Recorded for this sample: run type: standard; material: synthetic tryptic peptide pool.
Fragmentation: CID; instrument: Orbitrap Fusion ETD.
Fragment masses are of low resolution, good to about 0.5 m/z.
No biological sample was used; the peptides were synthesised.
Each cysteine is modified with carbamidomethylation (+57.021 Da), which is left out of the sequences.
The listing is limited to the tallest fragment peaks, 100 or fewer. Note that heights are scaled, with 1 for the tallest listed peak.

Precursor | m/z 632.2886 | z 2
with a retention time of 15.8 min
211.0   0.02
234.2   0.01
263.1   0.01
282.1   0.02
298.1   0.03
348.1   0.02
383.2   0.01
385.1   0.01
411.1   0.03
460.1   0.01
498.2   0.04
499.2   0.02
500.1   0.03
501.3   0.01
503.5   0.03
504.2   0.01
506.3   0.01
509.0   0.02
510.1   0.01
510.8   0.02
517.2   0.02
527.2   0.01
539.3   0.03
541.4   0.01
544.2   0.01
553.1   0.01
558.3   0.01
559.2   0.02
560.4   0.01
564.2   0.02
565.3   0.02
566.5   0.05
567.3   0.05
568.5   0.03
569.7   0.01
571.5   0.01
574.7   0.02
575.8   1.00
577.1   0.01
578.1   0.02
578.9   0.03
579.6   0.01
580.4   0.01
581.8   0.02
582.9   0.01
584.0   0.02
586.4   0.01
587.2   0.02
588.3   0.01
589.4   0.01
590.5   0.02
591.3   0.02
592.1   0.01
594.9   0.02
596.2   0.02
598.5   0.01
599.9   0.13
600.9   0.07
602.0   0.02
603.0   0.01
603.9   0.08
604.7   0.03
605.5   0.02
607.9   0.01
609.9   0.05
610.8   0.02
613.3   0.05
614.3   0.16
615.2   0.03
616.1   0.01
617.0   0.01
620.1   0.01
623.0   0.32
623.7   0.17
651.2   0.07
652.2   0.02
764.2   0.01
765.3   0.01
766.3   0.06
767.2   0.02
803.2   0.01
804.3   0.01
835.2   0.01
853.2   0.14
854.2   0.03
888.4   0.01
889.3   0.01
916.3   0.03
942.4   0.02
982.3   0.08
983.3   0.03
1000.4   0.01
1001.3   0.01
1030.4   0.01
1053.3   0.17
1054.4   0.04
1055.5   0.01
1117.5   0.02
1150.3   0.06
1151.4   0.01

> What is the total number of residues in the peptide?
It contains 12 residues.

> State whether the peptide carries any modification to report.
No, none.

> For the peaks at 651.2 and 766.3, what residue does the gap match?
The gap comes to 115.1. The residue that fits is aspartate (D), residue mass 115.0.

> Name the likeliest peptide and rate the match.
- IPAESDSSENSK: near certain, 99%

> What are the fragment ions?
348.1 → y_3
411.1 → b_4
498.2 → b_5
564.2 → y_5
575.8 → y_11(2+)
613.3 → b_6
623.0 → p-H2O(2+)
651.2 → y_6
652.2 → y_6 isotope
766.3 → y_7
767.2 → y_7 isotope
853.2 → y_8
854.2 → y_8 isotope
916.3 → b_9
982.3 → y_9
983.3 → y_9 isotope
1053.3 → y_10
1054.4 → y_10 isotope
1150.3 → y_11
1151.4 → y_11 isotope

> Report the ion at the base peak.
The peak at m/z 575.8 is the ion y_11(2+), which here means the last 11 residues (PAESDSSENSK), charge 2+.

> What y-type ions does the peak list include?
y3, y5, y6, y7, y8, y9, y10 and y11.

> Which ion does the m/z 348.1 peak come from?
At m/z 348.1: y_3, corresponding to the last 3 residues (NSK), charge 1+.